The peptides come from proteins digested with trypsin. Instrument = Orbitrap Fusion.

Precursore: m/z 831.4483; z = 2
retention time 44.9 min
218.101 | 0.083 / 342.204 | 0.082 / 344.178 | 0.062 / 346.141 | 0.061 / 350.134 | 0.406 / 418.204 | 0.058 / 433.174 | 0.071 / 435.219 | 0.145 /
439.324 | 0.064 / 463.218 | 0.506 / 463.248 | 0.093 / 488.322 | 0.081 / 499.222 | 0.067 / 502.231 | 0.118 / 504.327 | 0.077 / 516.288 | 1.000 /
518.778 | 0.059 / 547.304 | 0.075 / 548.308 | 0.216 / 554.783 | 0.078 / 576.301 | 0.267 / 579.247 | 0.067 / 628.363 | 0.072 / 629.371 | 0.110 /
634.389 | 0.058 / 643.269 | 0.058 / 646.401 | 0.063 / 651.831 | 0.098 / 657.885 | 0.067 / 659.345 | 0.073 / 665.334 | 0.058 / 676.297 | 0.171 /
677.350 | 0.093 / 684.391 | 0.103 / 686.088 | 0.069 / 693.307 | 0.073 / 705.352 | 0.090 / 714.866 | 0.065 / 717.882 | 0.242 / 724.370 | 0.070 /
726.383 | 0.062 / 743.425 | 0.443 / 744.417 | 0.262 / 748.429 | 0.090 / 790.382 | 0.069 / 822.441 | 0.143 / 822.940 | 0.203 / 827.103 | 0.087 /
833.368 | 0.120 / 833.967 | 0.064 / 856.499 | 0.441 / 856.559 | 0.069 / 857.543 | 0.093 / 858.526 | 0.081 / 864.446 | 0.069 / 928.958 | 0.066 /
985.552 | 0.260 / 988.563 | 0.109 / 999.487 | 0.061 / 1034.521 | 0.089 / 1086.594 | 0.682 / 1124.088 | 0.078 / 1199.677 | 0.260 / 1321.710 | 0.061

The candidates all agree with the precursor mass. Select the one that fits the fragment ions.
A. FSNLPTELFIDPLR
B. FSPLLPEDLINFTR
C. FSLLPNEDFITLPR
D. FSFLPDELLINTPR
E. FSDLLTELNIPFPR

Answer: E, FSDLLTELNIPFPR.

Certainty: near certain
Fragment matches:
516.29	y4
1086.59	y9
463.22	b4
743.43	y6
856.50	y7
350.13	b3
576.30	b5
985.55	y8
1199.68	y10
548.31	a5
822.94	p-NH3 2+
822.44	p-H2O 2+
629.37	y5
677.35	b6
342.20	int DLL
659.35	b6-H2O
726.38	y6-NH3